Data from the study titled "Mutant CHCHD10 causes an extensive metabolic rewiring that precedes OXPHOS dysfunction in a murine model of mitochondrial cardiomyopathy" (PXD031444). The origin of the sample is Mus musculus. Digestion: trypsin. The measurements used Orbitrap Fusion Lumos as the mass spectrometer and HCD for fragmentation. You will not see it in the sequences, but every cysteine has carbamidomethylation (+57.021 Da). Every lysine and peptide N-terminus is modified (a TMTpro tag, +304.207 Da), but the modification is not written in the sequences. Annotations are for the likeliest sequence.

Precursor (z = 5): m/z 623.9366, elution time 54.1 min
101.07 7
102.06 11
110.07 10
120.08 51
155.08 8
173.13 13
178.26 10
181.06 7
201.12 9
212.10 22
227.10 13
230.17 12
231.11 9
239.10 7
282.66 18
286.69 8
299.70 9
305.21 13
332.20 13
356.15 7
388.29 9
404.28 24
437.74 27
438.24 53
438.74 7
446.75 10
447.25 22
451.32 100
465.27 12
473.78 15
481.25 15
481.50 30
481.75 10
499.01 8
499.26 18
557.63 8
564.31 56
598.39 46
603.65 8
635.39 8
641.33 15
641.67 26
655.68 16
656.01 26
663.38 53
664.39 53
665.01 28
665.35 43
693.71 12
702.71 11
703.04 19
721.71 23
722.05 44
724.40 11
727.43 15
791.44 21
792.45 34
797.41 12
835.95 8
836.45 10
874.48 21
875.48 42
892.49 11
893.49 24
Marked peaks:
y1 +K: 451.32
y2 +F: 598.39
y2²⁺: 299.70
y3 +E: 727.43
b4: 724.40
b9²⁺: 835.95
b9³⁺: 557.63
b12³⁺ +HGG: 641.33
b13³⁺ +A: 665.01
b14³⁺ +L: 702.71
b15³⁺ +G: 721.71
PEE internal: 356.15
imm. E: 102.06
imm. H: 110.07
imm. F: 120.08
whole tag: 305.21
b12³⁺ isotope: 641.67
b13³⁺ isotope: 665.35
b14³⁺ isotope: 703.04
b15³⁺ isotope: 722.05
b9²⁺ isotope: 836.45
Best hit: ASFNHFDKDHGGALGPEEFK - probable
Precursor mass error: +3.9 ppm
Cleavages seen: 9 of 19
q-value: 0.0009
Taxon: Mus musculus
Order not shown by the fragments: A1-N4, H5-D9, H10-G12, P16-E17